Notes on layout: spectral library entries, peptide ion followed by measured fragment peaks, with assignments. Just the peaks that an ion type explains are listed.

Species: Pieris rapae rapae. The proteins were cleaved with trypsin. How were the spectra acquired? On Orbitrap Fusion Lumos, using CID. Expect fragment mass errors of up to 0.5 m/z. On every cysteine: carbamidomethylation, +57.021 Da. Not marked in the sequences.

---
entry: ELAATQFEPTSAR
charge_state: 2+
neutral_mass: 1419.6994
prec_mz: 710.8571
mass_to_charge: [468.2, 531.2, 532.1, 596.2, 660.3, 743.2, 807.3, 808.3, 935.4, 936.3, 1036.4, 1037.4, 1107.4]
int: [244, 1000, 366, 273, 666, 209, 786, 221, 469, 325, 745, 357, 213]
assignment: ["b5-H2O or y8++", "y5", "y5 isotope", "b6-H2O", "y6", "b7-H2O", "y7", "y7 isotope", "y8", "y8 isotope", "y9", "y9 isotope", "y10"]
Confidence: 99%